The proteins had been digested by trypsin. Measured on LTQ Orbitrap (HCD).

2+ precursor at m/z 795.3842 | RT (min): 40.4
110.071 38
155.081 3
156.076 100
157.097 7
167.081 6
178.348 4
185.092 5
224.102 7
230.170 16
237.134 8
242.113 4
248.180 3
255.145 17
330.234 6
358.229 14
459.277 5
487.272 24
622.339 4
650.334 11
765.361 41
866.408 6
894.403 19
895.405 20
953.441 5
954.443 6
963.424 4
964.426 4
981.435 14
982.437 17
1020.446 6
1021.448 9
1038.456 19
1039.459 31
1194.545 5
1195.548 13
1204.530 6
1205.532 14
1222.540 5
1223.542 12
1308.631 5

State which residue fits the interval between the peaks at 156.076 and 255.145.
The match is valine (V): gap 99.069, residue mass 99.068.

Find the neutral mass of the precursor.
Neutral mass = 2 × (m/z − 1.00728) = 1588.754 Da.

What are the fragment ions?
156.076 → y1
765.361 → b4
110.071 → H immonium
487.272 → b2
895.405 → b5 isotope
1038.456 → b7
894.403 → b5
255.145 → y2
230.170 → whole tag
358.229 → b1
981.435 → b6
650.334 → b3
237.134 → y2-H2O
224.102 → SGP-H2O internal
157.097 → PS-CO internal
167.081 → PS-H2O internal
866.408 → a5
330.234 → a1
1204.530 → b9-H2O
1020.446 → b7-H2O
459.277 → a2
1194.545 → a9
185.092 → PS internal
953.441 → a6
1222.540 → b9
964.426 → b6-H2O isotope
963.424 → b6-H2O
622.339 → a3
242.113 → SGP internal
155.081 → GP internal

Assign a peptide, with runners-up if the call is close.
(+229.16)-QEYDESGPSIVH
Reliability: high, 99%

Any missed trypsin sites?
None were missed.

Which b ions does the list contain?
b1, b2, b3, b4, b5, b6, b7 and b9.

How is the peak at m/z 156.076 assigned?
Peak at m/z 156.076, assigned y1: the last residue (H), charge 1+.